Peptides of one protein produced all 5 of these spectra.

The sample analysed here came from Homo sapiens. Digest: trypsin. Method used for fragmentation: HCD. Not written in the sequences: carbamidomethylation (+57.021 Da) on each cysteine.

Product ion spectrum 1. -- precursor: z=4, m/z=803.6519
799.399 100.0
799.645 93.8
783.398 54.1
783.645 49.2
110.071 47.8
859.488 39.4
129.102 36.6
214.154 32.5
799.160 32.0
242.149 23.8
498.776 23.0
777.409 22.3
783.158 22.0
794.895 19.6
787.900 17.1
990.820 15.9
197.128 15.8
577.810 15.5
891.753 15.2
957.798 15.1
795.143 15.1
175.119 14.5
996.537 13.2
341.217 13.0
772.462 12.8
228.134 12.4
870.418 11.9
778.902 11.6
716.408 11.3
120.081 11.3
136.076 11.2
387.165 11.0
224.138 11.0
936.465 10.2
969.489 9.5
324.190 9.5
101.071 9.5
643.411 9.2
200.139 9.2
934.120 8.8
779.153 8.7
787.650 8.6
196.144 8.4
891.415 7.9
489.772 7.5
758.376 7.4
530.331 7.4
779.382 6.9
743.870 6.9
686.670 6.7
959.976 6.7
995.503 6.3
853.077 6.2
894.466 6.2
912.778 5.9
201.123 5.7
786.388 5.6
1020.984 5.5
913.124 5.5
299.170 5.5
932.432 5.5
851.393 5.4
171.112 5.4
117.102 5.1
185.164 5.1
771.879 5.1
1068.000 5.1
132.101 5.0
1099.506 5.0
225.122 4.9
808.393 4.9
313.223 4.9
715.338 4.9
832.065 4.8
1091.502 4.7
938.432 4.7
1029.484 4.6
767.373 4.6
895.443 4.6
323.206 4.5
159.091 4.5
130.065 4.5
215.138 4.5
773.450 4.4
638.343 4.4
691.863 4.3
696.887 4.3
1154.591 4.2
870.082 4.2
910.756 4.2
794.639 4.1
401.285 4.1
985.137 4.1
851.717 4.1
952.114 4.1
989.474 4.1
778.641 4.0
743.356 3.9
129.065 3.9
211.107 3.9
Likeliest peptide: QLVAKDQEIEM(ox)RENELDSAHSEIELLR
Reliability: 99%
Alternative assignments: none close
Fragment assignments: 799.399 -> precursor-NH3^4+; 799.645 -> precursor-NH3^4+ 13C; 110.071 -> imm. H; 859.488 -> y7; 214.154 -> a2; 799.160 -> precursor-H2O^4+; 242.149 -> b2; 498.776 -> y8^2+; 787.900 -> precursor-CH4SO^4+ 13C; 990.820 -> y25^3+; 577.810 -> b10^2+; 891.753 -> y22^3+ 13C; 957.798 -> y24^3+; 175.119 -> y1; 996.537 -> y8; 341.217 -> b3; 772.462 -> y6; 224.138 -> b2-H2O; 324.190 -> b3-NH3; 101.071 -> a1; 643.411 -> y5; 200.139 -> internal AK; 934.120 -> y23^3+; 787.650 -> precursor-CH4SO^4+; 891.415 -> y22^3+; 489.772 -> y8-H2O^2+; 530.331 -> y4; 686.670 -> b17^3+; 853.077 -> y21^3+; 894.466 -> b8-H2O; 1020.984 -> b17-NH3^2+; 171.112 -> internal VA; 1099.506 -> b19-H2O^2+; 225.122 -> b2-NH3; 313.223 -> a3; 1029.484 -> b17^2+; 767.373 -> y19^3+; 895.443 -> b8-NH3; 323.206 -> b3-H2O; 638.343 -> b6-NH3; 691.863 -> y12^2+; 1154.591 -> b10; 401.285 -> y3

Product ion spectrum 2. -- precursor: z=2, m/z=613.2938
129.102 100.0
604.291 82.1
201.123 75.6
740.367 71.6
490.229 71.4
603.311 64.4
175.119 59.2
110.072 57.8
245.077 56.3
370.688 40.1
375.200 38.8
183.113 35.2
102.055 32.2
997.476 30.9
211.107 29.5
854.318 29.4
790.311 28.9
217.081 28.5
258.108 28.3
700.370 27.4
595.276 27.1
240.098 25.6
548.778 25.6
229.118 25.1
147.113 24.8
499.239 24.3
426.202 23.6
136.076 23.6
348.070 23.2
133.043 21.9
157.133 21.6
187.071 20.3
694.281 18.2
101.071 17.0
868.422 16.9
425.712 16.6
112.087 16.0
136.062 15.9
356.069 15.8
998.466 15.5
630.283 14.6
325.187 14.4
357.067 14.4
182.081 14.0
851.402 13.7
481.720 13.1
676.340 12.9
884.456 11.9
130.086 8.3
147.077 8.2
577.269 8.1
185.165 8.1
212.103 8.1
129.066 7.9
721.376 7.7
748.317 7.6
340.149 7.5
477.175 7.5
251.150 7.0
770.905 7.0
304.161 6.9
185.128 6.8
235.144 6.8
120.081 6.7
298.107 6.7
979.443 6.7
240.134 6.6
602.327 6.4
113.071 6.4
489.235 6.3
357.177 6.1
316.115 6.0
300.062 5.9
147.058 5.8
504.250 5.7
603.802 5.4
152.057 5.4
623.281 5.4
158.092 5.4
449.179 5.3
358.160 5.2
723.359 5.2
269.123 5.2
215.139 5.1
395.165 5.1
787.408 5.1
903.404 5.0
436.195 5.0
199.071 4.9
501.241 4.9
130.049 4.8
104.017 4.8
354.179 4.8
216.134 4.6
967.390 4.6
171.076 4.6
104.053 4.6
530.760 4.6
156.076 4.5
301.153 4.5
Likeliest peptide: EVEQHLN(deam)AER
Reliability: 99%
Alternative assignments: none close
Fragment assignments: 604.291 -> precursor-H2O^2+; 201.123 -> a2; 740.367 -> y6; 490.229 -> y4; 603.311 -> y5; 175.119 -> y1; 110.072 -> imm. H; 370.688 -> y6^2+; 375.200 -> y3; 102.055 -> a1; 997.476 -> y8; 211.107 -> b2-H2O; 258.108 -> internal EQ; 240.098 -> internal EQ-H2O; 548.778 -> y9^2+; 229.118 -> b2; 499.239 -> y8^2+; 426.202 -> b7^2+; 187.071 -> internal N(deam)A; 101.071 -> imm. Q; 868.422 -> y7; 425.712 -> y7-H2O^2+; 112.087 -> imm. R-NH3; 851.402 -> b7; 340.149 -> b3-H2O; 251.150 -> internal HL; 304.161 -> y2; 979.443 -> y8-H2O; 357.177 -> internal VEQ; 316.115 -> internal N(deam)AE; 623.281 -> b5; 158.092 -> y1-NH3; 358.160 -> b3; 395.165 -> internal EQH

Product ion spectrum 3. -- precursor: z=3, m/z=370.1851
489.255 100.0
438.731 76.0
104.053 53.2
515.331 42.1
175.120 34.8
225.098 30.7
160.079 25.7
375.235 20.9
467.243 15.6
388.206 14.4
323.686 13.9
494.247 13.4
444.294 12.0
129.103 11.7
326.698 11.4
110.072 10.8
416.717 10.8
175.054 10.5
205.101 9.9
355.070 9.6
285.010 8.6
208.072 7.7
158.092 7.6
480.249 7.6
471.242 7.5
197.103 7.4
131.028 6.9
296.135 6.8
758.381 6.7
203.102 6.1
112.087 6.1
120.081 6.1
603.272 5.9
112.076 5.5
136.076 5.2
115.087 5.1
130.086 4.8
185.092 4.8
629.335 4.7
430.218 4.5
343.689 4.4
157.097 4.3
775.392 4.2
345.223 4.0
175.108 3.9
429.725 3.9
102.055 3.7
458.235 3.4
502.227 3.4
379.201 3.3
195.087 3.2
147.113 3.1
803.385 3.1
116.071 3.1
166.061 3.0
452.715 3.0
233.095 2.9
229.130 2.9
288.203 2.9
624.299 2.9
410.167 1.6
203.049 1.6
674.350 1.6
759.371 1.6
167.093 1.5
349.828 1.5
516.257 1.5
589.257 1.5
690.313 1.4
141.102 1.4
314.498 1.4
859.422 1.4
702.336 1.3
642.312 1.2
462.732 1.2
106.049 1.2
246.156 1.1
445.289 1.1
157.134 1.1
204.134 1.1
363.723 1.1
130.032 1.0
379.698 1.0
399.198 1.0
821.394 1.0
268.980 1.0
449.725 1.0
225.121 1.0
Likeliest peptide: MTTERDSLR
Reliability: 99%
Alternative assignments: none close
Fragment assignments: 489.255 -> y8^2+; 438.731 -> y7^2+; 104.053 -> imm. M; 175.120 -> y1; 375.235 -> y3; 388.206 -> y6^2+; 323.686 -> y5^2+; 205.101 -> a2; 158.092 -> y1-NH3; 480.249 -> y8-H2O^2+; 758.381 -> y6-NH3; 203.102 -> internal TT; 112.087 -> imm. R-NH3; 185.092 -> internal TT-H2O; 629.335 -> y5-NH3; 430.218 -> y7-NH3^2+; 175.108 -> internal TT-CO; 429.725 -> y7-H2O^2+; 102.055 -> imm. E; 502.227 -> internal TERD; 379.201 -> y6-H2O^2+; 233.095 -> b2; 288.203 -> y2; 859.422 -> y7-NH3; 379.698 -> y6-NH3^2+

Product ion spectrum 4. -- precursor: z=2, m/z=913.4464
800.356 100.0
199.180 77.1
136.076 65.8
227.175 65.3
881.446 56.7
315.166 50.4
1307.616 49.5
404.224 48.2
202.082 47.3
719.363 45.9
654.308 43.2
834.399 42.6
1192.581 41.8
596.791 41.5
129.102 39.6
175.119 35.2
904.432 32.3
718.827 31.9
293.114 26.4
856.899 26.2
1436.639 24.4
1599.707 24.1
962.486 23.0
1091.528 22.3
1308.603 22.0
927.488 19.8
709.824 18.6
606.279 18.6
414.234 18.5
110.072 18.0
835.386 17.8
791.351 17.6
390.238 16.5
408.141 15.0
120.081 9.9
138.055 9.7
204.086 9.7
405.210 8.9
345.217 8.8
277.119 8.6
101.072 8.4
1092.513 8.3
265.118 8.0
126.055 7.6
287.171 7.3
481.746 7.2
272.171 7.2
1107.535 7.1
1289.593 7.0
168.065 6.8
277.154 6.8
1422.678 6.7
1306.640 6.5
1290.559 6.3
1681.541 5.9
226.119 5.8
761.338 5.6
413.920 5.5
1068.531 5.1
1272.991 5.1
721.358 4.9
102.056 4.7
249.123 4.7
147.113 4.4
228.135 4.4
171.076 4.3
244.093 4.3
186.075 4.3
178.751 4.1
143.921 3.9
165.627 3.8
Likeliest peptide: LLYEN(deam)TEKDLSDTQR
Reliability: 99%
Alternative assignments: none close
Fragment assignments: 800.356 -> y13^2+; 199.180 -> a2; 136.076 -> imm. Y; 227.175 -> b2; 1307.616 -> b11; 404.224 -> y3; 719.363 -> y6; 654.308 -> y11^2+; 834.399 -> y7; 1192.581 -> y10; 596.791 -> y10^2+; 175.119 -> y1; 904.432 -> precursor-H2O^2+; 718.827 -> y12^2+; 293.114 -> internal YE; 856.899 -> y14^2+; 1436.639 -> y12; 1599.707 -> y13; 962.486 -> y8; 1091.528 -> y9; 709.824 -> y12-H2O^2+; 606.279 -> y5; 791.351 -> y13-H2O^2+; 390.238 -> b3; 408.141 -> internal YEN(deam); 101.072 -> imm. Q; 265.118 -> internal YE-CO; 481.746 -> y8^2+; 1107.535 -> b9; 1289.593 -> y11-H2O; 277.154 -> internal LY; 1422.678 -> b12; 1290.559 -> y11-NH3; 102.056 -> imm. E

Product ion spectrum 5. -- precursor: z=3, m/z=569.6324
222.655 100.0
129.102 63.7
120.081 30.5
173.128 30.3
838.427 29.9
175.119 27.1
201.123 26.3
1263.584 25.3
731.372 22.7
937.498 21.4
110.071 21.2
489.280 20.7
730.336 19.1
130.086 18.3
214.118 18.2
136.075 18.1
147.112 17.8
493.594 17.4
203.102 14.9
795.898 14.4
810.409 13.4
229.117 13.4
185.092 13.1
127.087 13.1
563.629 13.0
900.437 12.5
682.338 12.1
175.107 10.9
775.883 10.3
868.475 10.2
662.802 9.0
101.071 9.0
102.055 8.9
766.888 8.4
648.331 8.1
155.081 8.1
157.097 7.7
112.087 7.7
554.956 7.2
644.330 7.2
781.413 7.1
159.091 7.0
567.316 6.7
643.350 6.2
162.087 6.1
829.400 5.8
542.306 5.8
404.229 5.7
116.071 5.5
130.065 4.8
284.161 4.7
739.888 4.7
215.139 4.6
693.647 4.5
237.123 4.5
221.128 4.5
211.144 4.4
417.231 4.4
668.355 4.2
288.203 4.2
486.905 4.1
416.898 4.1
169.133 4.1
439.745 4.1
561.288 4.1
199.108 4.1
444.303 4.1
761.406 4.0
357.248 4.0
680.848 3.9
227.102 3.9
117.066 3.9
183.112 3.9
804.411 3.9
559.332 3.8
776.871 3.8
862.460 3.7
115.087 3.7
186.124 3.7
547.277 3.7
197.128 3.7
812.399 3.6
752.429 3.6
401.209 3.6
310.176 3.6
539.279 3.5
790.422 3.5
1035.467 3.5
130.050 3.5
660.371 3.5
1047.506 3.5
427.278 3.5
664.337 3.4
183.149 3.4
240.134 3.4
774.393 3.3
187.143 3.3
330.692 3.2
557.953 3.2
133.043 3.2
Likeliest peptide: VETERDVAFTDLRR
Reliability: 99%
Alternative assignments: none close
Fragment assignments: 222.655 -> y3^2+; 120.081 -> imm. F; 175.119 -> y1; 201.123 -> a2; 1263.584 -> b11; 731.372 -> y12-NH3^2+; 489.280 -> y8^2+; 730.336 -> b6; 493.594 -> y12^3+; 795.898 -> y13-NH3^2+; 229.117 -> b2; 563.629 -> precursor-H2O^3+; 900.437 -> b8; 102.055 -> imm. E; 766.888 -> b13^2+; 112.087 -> imm. R-NH3; 643.350 -> y5-NH3; 829.400 -> b7; 542.306 -> y4-NH3; 404.229 -> y6^2+; 739.888 -> y12^2+; 439.745 -> y7^2+; 444.303 -> y3; 680.848 -> y11-NH3^2+; 804.411 -> y13^2+; 559.332 -> y4; 790.422 -> y6-NH3; 660.371 -> y5; 1047.506 -> b9; 427.278 -> y3-NH3; 330.692 -> y5^2+

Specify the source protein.
Testis-specific gene 10 protein (TSGA10, Q9BZW7).

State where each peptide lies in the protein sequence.
VETERDVAFTDLRR (101-114), MTTERDSLR (115-123), LLYENTEKDLSDTQR (205-219), EVEQHLNAER (465-474), QLVAKDQEIEMRENELDSAHSEIELLR (528-554).

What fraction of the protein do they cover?
Coverage by residue: 75 of 698 (11%).